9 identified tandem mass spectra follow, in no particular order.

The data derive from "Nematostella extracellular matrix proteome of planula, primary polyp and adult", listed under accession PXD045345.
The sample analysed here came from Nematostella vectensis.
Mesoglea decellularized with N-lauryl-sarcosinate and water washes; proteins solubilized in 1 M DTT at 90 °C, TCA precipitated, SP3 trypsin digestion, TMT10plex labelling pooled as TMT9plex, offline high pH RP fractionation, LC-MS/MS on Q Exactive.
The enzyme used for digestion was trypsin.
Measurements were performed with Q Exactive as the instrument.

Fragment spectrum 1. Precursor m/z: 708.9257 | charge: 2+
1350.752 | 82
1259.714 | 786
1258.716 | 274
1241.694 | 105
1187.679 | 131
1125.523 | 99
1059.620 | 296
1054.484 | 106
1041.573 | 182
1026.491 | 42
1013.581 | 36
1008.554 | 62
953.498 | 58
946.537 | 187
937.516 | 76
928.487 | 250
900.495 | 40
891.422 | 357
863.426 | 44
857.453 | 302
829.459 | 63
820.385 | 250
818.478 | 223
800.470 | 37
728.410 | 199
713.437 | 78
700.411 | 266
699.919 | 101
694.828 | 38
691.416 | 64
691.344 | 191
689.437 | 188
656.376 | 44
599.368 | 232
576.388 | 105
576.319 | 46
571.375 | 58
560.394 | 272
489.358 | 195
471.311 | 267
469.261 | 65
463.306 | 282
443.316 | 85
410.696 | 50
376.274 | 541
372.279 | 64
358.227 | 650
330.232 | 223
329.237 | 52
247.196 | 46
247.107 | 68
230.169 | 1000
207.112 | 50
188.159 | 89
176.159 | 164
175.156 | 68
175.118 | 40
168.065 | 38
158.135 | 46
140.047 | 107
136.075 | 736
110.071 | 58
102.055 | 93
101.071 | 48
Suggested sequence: [TMT6plex]-QLQEEALK[TMT6plex]
How sure: 99%
Other candidates: none in contention
Calculated monoisotopic mass: 1415.8390 Da; Backbone bonds with an ion: 7 of 7; Protein's organism: Nematostella vectensis; Measured neutral mass: 1415.837 Da
Assignments: immonium Q (101.071) | immonium E (102.055) | intact tag (230.169) | a1+ (330.232) | b1+ (358.227) | y1+ (376.274) | a2+ (443.316) | b2+ (471.311) | y2+ (489.358) | y3+ (560.394) | a3+ (571.375) | b3+ (599.368) | y4+ (689.437) | parent-H2O++ (699.919) | parent-NH3++ (700.411) | b4+ (728.410) | y5-H2O+ (800.470) | y5+ (818.478) | a5+ (829.459) | b5+ (857.453) | a6+ (900.495) | b6+ (928.487) | y6+ (946.537) | a7+ (1013.581) | b7+ (1041.573) | y7+ (1059.620)

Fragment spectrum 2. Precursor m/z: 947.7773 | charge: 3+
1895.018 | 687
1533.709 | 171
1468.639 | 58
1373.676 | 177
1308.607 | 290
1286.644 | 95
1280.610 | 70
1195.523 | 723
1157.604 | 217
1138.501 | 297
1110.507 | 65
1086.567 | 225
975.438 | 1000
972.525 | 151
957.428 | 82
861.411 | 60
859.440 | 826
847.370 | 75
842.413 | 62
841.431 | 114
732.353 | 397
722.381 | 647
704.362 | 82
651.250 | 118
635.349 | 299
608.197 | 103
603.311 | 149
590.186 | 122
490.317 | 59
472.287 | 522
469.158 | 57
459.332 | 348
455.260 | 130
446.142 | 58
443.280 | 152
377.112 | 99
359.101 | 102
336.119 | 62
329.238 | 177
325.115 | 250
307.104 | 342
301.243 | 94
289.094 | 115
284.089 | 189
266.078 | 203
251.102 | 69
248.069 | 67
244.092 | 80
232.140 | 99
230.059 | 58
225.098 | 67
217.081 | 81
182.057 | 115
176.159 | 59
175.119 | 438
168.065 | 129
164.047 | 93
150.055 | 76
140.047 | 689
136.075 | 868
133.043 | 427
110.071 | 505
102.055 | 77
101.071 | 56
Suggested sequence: [TMT6plex]-VNC[Carbamidomethyl]EQDYGLC[Carbamidomethyl]SEANIHSYPTVR
How sure: 99%
Other candidates: none in contention
Calculated monoisotopic mass: 2840.3061 Da; Backbone bonds with an ion: 18 of 21; Protein's organism: Nematostella vectensis; Measured neutral mass: 2840.310 Da
Assignments: immonium Q (101.071) | immonium E (102.055) | immonium H (110.071) | immonium C(cam) (133.043) | immonium Y (136.075) | y1+ (175.119) | int SE (217.081) | int HS (225.098) | int C[Carbamidomethyl]S-H2O (230.059) | int QD (244.092) | int C[Carbamidomethyl]S (248.069) | int SY (251.102) | a1+ (301.243) | b1+ (329.238) | int DYG (336.119) | int C[Carbamidomethyl]SE-H2O (359.101) | int C[Carbamidomethyl]SE (377.112) | b2+ (443.280) | y4-NH3+ (455.260) | y4+ (472.287) | b3+ (603.311) | y5+ (635.349) | a4+ (704.362) | y6+ (722.381) | b4+ (732.353) | y7-H2O+ (841.431) | y7+ (859.440) | b6-H2O+ (957.428) | y8+ (972.525) | b6+ (975.438) | y9+ (1086.567) | a7+ (1110.507) | b7+ (1138.501) | y10+ (1157.604) | b8+ (1195.523) | a9+ (1280.610) | y11+ (1286.644) | b9+ (1308.607) | y12+ (1373.676) | b10+ (1468.639) | y13+ (1533.709)

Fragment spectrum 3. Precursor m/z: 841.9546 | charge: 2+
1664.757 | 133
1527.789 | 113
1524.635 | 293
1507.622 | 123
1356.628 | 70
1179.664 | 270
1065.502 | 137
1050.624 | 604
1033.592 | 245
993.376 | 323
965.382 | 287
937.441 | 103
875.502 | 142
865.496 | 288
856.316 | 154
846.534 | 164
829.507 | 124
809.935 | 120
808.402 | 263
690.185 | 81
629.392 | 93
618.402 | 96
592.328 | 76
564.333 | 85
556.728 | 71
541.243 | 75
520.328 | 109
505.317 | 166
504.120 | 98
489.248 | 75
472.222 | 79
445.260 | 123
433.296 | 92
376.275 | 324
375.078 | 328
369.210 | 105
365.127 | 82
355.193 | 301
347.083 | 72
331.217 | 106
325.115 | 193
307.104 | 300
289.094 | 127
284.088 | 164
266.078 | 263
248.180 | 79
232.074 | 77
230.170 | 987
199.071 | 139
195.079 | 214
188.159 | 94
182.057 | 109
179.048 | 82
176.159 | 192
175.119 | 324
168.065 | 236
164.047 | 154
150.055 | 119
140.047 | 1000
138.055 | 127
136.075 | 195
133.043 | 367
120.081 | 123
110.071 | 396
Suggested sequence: [TMT6plex]-TNFTDEQIEK[TMT6plex]
How sure: 90%
Other candidates: none in contention
Calculated monoisotopic mass: 1681.8929 Da; Backbone bonds with an ion: 8 of 9; Measured neutral mass: 1681.895 Da
Assignments: immonium F (120.081) | intact tag (230.170) | b1+ (331.217) | y1+ (376.275) | b2+ (445.260) | y2+ (505.317) | a3+ (564.333) | b3+ (592.328) | y3+ (618.402) | b5+ (808.402) | y5+ (875.502) | b6+ (937.441) | b7+ (1065.502)

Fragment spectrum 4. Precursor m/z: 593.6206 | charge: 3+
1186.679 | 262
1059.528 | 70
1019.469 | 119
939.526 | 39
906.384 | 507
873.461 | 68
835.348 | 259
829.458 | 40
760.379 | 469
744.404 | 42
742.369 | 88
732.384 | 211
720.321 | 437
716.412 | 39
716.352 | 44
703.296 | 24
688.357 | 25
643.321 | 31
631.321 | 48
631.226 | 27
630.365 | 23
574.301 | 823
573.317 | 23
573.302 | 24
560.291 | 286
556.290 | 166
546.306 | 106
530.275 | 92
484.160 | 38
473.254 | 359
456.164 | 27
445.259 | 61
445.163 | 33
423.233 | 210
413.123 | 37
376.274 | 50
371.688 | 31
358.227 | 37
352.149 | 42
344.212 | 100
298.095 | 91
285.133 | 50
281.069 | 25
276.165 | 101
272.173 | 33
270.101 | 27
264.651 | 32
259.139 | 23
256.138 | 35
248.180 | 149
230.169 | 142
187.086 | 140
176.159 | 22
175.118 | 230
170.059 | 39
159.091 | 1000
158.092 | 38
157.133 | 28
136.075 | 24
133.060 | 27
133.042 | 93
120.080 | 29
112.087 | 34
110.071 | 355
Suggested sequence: [TMT6plex]-NETWIADC[Carbamidomethyl]HFTR
How sure: 99%
Other candidates: none in contention
Calculated monoisotopic mass: 1777.8409 Da; Backbone bonds with an ion: 11 of 11; Protein's organism: Nematostella vectensis; Measured neutral mass: 1777.840 Da
Assignments: immonium H (110.071) | immonium R-NH3 (112.087) | immonium F (120.080) | immonium C(cam) (133.042) | y1-NH3+ (158.092) | immonium W (159.091) | y1+ (175.118) | intact tag (230.169) | y2-NH3+ (259.139) | int C[Carbamidomethyl]H-CO (270.101) | y2+ (276.165) | int HF (285.133) | int C[Carbamidomethyl]H (298.095) | b1+ (344.212) | y5-NH3++ (352.149) | int DC[Carbamidomethyl]H (413.123) | y3+ (423.233) | int C[Carbamidomethyl]HF (445.163) | a2+ (445.259) | b2+ (473.254) | int ADC[Carbamidomethyl]H (484.160) | a3+ (546.306) | b3-H2O+ (556.290) | y4+ (560.291) | b3+ (574.301) | y5-NH3+ (703.296) | y5+ (720.321) | a4+ (732.384) | b4-H2O+ (742.369) | b4+ (760.379) | y6+ (835.348) | b5+ (873.461) | y7+ (906.384) | y8+ (1019.469) | b7+ (1059.528)

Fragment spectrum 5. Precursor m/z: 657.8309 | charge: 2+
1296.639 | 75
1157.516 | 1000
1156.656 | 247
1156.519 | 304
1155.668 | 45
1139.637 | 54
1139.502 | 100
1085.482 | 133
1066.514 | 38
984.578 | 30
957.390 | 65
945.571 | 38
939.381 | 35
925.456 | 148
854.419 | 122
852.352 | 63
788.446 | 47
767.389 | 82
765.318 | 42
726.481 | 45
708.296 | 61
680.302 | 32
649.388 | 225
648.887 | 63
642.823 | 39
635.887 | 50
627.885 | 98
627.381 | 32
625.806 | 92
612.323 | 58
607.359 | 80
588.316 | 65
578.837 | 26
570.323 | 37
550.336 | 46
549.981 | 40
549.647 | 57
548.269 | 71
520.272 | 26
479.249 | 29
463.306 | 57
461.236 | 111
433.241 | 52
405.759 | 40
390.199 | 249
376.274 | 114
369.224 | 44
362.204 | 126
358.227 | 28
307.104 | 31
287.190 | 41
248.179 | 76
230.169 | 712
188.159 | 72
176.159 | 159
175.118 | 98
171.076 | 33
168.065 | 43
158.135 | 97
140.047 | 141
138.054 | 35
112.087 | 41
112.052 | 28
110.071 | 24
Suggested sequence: [TMT6plex]-C[Carbamidomethyl]ASC[Carbamidomethyl]GSSK[TMT6plex]
How sure: 99%
Other candidates: none in contention
Calculated monoisotopic mass: 1313.6474 Da; Backbone bonds with an ion: 7 of 7; Protein's organism: Nematostella vectensis; Measured neutral mass: 1313.647 Da
Assignments: intact tag (230.169) | a1+ (362.204) | y1+ (376.274) | b1+ (390.199) | a2+ (433.241) | b2+ (461.236) | y2+ (463.306) | a3+ (520.272) | b3+ (548.269) | y3+ (550.336) | y4+ (607.359) | a4+ (680.302) | b4+ (708.296) | b5+ (765.318) | y5+ (767.389) | b6+ (852.352) | y6+ (854.419) | y7+ (925.456) | b7+ (939.381)

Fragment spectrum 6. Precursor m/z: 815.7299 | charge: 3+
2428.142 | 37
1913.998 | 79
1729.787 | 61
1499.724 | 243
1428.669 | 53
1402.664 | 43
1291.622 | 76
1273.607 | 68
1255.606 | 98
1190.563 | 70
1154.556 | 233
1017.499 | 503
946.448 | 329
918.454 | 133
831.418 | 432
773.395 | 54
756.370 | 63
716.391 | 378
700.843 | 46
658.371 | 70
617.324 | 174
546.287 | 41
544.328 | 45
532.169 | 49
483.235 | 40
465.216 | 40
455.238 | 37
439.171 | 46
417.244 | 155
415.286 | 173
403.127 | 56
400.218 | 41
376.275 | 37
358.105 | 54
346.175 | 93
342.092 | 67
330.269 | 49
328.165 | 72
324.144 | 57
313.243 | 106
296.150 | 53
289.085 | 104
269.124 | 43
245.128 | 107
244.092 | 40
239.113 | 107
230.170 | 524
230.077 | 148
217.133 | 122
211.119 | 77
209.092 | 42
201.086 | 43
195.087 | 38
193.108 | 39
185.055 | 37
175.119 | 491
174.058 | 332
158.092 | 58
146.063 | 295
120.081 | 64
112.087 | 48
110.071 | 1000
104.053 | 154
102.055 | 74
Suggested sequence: [Acetyl]-MDNEGK[TMT6plex]PFTHWDVAELER
How sure: 99%
Other candidates: none in contention
Calculated monoisotopic mass: 2444.1633 Da; Backbone bonds with an ion: 15 of 17; Measured neutral mass: 2444.168 Da
Assignments: immonium E (102.055) | immonium M (104.053) | immonium H (110.071) | immonium R-NH3 (112.087) | immonium F (120.081) | a1+ (146.063) | y1-NH3+ (158.092) | b1+ (174.058) | y1+ (175.119) | int AE (201.086) | int TH-CO (211.119) | int PF-CO (217.133) | int DN (230.077) | intact tag (230.170) | int TH (239.113) | int NE (244.092) | int PF (245.128) | b2+ (289.085) | int HW-CO (296.150) | int HW (324.144) | int PFT-H2O (328.165) | int PFT (346.175) | y3-NH3+ (400.218) | b3+ (403.127) | int GK[TMT6plex] (415.286) | y3+ (417.244) | int HWD (439.171) | b6-NH3++ (465.216) | int PFTH (483.235) | b4+ (532.169) | int EGK[TMT6plex] (544.328) | y4+ (546.287) | y5+ (617.324) | int NEGK[TMT6plex] (658.371) | y6+ (716.391) | y7+ (831.418) | a6+ (918.454) | b6+ (946.448) | y8+ (1017.499) | y9+ (1154.556) | b8+ (1190.563) | y10+ (1255.606) | b9-H2O+ (1273.607) | b9+ (1291.622) | y11+ (1402.664) | b10+ (1428.669) | y12+ (1499.724) | b12+ (1729.787) | y14+ (1913.998)

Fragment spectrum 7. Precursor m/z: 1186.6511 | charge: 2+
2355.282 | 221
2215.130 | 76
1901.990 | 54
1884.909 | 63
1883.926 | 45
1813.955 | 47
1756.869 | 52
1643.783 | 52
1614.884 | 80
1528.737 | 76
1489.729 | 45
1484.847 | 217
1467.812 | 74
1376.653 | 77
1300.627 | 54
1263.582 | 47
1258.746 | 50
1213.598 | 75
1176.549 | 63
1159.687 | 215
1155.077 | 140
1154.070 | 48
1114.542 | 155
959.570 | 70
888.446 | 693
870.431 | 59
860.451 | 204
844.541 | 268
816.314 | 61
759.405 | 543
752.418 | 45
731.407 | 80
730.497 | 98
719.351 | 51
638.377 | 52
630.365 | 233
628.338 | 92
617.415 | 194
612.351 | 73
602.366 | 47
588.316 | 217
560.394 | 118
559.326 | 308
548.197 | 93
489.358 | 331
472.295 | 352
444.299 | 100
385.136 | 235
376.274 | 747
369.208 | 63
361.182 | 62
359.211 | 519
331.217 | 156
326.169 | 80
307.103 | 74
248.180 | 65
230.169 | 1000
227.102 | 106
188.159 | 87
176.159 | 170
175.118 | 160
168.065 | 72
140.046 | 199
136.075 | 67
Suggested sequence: [TMT6plex]-ELSAEEPEVSLDNLQIK[TMT6plex]
How sure: 99%
Other candidates: none in contention
Calculated monoisotopic mass: 2371.2888 Da; Backbone bonds with an ion: 14 of 16; Protein's organism: Nematostella vectensis; Measured neutral mass: 2371.288 Da
Assignments: int EP (227.102) | intact tag (230.169) | int PEV (326.169) | a1+ (331.217) | b1+ (359.211) | y1+ (376.274) | a2+ (444.299) | b2+ (472.295) | y2+ (489.358) | b3+ (559.326) | a4+ (602.366) | b4-H2O+ (612.351) | y3+ (617.415) | b4+ (630.365) | y4+ (730.497) | a5+ (731.407) | b5+ (759.405) | y5+ (844.541) | a6+ (860.451) | b6-H2O+ (870.431) | b6+ (888.446) | y6+ (959.570) | b8+ (1114.542) | y8+ (1159.687) | b9+ (1213.598) | y9+ (1258.746) | y11-NH3+ (1467.812) | y11+ (1484.847) | b12+ (1528.737) | y14+ (1813.955) | b15+ (1883.926)

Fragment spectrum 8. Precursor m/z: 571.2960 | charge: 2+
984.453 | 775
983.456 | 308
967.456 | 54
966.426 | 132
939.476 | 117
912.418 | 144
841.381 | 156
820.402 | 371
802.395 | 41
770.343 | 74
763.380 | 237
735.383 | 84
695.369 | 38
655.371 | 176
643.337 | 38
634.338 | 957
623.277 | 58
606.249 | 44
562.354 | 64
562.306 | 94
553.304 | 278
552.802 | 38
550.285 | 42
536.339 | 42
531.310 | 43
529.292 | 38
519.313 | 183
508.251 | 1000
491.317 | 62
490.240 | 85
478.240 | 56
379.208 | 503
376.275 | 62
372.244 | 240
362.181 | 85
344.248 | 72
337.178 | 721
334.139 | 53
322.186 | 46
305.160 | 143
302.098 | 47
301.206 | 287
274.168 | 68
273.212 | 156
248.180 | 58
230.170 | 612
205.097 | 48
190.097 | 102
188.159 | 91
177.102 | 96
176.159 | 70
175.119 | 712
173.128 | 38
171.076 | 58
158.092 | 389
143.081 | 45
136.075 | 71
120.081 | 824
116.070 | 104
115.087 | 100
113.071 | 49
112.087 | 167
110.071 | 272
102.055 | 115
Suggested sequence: [TMT6plex]-AAFDEGFR
How sure: 99%
Other candidates: none in contention
Calculated monoisotopic mass: 1140.5767 Da; Backbone bonds with an ion: 7 of 7; Protein's organism: Nematostella vectensis; Measured neutral mass: 1140.577 Da
Assignments: immonium E (102.055) | immonium R-NH3 (112.087) | immonium F (120.081) | y1-NH3+ (158.092) | y1+ (175.119) | int GF-CO (177.102) | int GF (205.097) | intact tag (230.170) | a1+ (273.212) | b1+ (301.206) | int DEG (302.098) | y2-NH3+ (305.160) | y2+ (322.186) | int AFD (334.139) | a2+ (344.248) | y3-NH3+ (362.181) | b2+ (372.244) | y3+ (379.208) | y4-H2O+ (490.240) | a3+ (491.317) | y4+ (508.251) | b3+ (519.313) | y5-NH3+ (606.249) | y5+ (623.277) | b4+ (634.338) | a5+ (735.383) | b5+ (763.380) | y6+ (770.343) | b6-H2O+ (802.395) | b6+ (820.402) | y7+ (841.381)

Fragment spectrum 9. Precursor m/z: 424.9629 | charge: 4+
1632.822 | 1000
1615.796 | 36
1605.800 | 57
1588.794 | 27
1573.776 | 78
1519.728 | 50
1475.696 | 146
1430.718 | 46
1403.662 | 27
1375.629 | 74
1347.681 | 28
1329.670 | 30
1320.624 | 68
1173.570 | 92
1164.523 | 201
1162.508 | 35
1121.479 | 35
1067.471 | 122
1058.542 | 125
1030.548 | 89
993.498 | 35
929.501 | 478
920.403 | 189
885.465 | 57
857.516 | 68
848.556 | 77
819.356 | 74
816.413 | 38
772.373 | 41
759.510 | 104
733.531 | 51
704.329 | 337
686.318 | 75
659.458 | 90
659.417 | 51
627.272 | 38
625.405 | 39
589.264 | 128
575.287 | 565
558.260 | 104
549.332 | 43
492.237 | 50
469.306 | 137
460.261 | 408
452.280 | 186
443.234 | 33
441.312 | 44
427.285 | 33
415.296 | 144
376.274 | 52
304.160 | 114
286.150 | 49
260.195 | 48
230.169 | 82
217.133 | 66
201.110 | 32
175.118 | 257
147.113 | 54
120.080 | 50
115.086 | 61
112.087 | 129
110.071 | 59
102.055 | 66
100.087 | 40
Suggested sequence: [TMT6plex]-M[Oxidation]RPFTDEDRER
How sure: 99%
Other candidates: none in contention
Calculated monoisotopic mass: 1695.8202 Da; Backbone bonds with an ion: 10 of 10; Protein's organism: Nematostella vectensis; Measured neutral mass: 1695.822 Da
Assignments: immonium E (102.055) | immonium R-NH3 (112.087) | immonium F (120.080) | y1+ (175.118) | intact tag (230.169) | y2-H2O+ (286.150) | y2+ (304.160) | y3-NH3+ (443.234) | y3+ (460.261) | b2-CH4SO+ (469.306) | y4-NH3+ (558.260) | y4+ (575.287) | y5-H2O+ (686.318) | y5+ (704.329) | y6+ (819.356) | y7+ (920.403) | b6-CH4SO+ (929.501) | b6+ (993.498) | b7-CH4SO+ (1058.542) | y8+ (1067.471) | y9+ (1164.523) | b8-CH4SO+ (1173.570) | y10+ (1320.624) | b9-CH4SO+ (1329.670)